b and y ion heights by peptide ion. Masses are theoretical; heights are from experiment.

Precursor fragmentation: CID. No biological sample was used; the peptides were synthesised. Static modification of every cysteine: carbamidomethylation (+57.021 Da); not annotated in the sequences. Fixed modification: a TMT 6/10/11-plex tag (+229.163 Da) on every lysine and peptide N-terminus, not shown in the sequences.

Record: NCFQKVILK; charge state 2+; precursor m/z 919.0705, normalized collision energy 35
344.21[17] b1+
376.28[100] y1+
489.36[73] y2+
504.24[17] b2+
529.89[4] y5++
568.82[23] b5++
593.92[10] y6++
602.44[50] y3+
618.35[56] b6++
651.31[14] b3+
667.45[8] y7++
674.89[66] b7++
701.51[38] y4+
731.44[60] b8++
747.47[44] y8++
779.37[23] b4+
1058.77[23] y5+
1136.63[38] b5+
1186.83[20] y6+
1235.70[82] b6+
1333.90[23] y7+
1348.78[96] b7+
1461.87[84] b8+
1493.93[18] y8+

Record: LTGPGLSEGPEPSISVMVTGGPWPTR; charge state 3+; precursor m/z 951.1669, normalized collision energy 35
343.25[7] b1+
373.22[27] y3+
385.70[2] y7++
444.30[11] b2+
501.32[7] b3+
551.28[3] y10++
559.30[5] y4+
598.38[3] b4+
600.81[3] y11++
644.33[4] y12++
655.40[4] b5+
656.35[49] y5+
700.87[5] y13++
713.37[82] y6+
744.39[6] y14++
768.48[31] b6+
770.39[95] y7+
792.91[29] y15++
855.51[19] b7+
871.44[53] y8+
905.96[22] y17++
934.47[17] y18++
970.51[25] y9+
984.56[35] b8+
998.99[6] y19++
1041.58[100] b9+
1042.51[23] y20++
1101.55[40] y10+
1127.56[3] y22++
1138.63[6] b10+
1176.09[3] y23++
1200.62[11] y11+
1204.60[7] y24++
1255.12[5] y25++
1267.67[68] b11+
1287.65[28] y12+
1364.73[2] b12+
1400.74[3] y13+
1451.76[4] b13+
1487.77[1] y14+
1564.84[20] b14+
1584.82[9] y15+
1651.87[3] b15+
1713.86[1] y16+
1750.94[8] b16+
1881.98[2] b17+
1981.05[5] b18+

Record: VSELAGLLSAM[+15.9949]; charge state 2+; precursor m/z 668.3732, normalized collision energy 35
237.09[13] y2+
324.12[43] y3+
329.24[2] b1+
437.21[36] y4+
545.31[3] b3+
550.29[9] y5+
607.31[14] y6+
658.40[6] b4+
678.35[6] y7+
729.43[19] b5+
786.46[11] b6+
791.43[3] y8+
899.54[60] b7+
1007.51[2] y10+
1012.62[100] b8+
1099.66[29] b9+
1170.69[18] b10+

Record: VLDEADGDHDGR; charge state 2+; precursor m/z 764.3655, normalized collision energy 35
232.14[31] y2+
328.64[2] y6++
329.24[15] b1+
347.17[2] y3+
442.32[8] b2+
484.23[80] y4+
486.19[1] y9++
557.35[68] b3+
591.29[2] b9++
599.25[3] y5+
648.80[5] b10++
656.27[83] y6+
677.31[6] b11++
686.39[20] b4+
757.43[8] b5+
771.30[2] y7+
842.34[11] y8+
872.46[100] b6+
929.48[3] b7+
971.38[38] y9+
1044.50[89] b8+
1086.41[10] y10+
1181.56[5] b9+
1199.49[14] y11+
1296.59[33] b10+
1353.61[4] b11+

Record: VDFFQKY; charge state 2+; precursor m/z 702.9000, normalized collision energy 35
444.27[37] b2+
538.78[5] y6++
539.34[43] y2+
591.33[44] b3+
612.36[100] b6++
667.40[31] y3+
738.40[25] b4+
814.47[49] y4+
866.46[27] b5+
961.53[72] y5+

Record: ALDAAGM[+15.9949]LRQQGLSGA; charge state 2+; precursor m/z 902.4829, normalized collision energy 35
301.21[11] b1+
414.29[11] b2+
529.32[100] b3+
600.36[7] b4+
602.81[4] y12++
671.39[4] b5+
700.88[36] b11++
785.93[7] b13++
829.45[7] b14++
857.96[11] b15++
1204.61[4] y12+
1275.65[64] y13+
1390.67[7] y14+

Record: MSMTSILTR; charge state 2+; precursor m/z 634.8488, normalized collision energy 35
276.17[4] y2+
361.21[28] b1+
389.25[5] y3+
448.24[16] b2+
502.33[12] y4+
579.28[13] b3+
589.37[10] y5+
680.33[13] b4+
690.41[20] y6+
767.36[100] b5+
821.45[17] y7+
880.45[57] b6+
908.49[77] y8+
993.53[65] b7+
1094.58[43] b8+

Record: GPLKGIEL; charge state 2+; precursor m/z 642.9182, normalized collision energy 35
287.19[7] b1+
427.80[23] b4++
456.31[24] b5++
497.33[5] b3+
499.83[5] y7++
512.85[61] b6++
577.37[100] b7++
788.51[7] y5+
854.59[1] b4+
901.59[1] y6+
911.61[1] b5+
998.64[14] y7+
1024.69[2] b6+

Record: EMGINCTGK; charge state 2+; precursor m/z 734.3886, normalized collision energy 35
347.69[1] y4++
359.21[71] b1+
376.28[19] y1+
404.71[2] y5++
433.30[45] y2+
461.25[2] y6++
490.25[31] b2+
534.34[40] y3+
547.27[51] b3+
555.29[9] y8++
660.36[57] b4+
694.38[76] y4+
774.40[39] b5+
808.42[100] y5+
921.50[23] y6+
934.43[28] b6+
978.52[77] y7+
1035.48[19] b7+
1092.50[12] b8+
1109.56[94] y8+